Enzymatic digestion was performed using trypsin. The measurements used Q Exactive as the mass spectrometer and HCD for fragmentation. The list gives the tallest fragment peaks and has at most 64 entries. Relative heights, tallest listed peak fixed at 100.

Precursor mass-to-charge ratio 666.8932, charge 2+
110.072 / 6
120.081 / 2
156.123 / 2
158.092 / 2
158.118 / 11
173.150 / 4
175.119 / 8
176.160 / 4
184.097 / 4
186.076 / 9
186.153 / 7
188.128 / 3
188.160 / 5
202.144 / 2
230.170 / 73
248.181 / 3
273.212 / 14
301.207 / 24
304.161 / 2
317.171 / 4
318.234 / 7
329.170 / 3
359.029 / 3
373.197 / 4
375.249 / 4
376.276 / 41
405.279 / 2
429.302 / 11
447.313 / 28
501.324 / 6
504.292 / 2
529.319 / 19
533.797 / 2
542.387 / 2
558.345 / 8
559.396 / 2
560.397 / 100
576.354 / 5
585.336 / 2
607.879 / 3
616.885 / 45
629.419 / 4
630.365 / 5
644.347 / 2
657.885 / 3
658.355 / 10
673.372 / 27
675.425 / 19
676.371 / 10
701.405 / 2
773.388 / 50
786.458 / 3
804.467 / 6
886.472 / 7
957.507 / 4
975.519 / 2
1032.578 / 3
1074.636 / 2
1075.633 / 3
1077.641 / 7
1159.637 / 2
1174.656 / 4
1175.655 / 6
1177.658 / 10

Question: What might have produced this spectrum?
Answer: (+229.16)-AK(+100.02)EDLAK(+229.16), probability 90%

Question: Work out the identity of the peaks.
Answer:
- y1+, 376.276
- y2+, 447.313
- y3+, 560.397
- y4+, 675.425
- y5+, 804.467
- y6+, 1032.578
- b1+, 301.207
- b2+, 529.319
- b3+, 658.355
- b4+, 773.388
- b5+, 886.472
- b6+, 957.507
- y2-H2O+, 429.302
- y3-H2O+, 542.387
- y5-H2O+, 786.458
- a1+, 273.212
- a2+, 501.324
- a3+, 630.365
- parent-H2O++, 657.885
- cleaved tag, 230.170

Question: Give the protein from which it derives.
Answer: Myosin-4 (Myh4, Q5SX39), residues 863 to 869 (other genes whose proteins hold it: 1).

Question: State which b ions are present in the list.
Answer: b1, b2, b3, b4, b5 and b6.

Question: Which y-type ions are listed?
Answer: y1, y2, y3, y4, y5 and y6.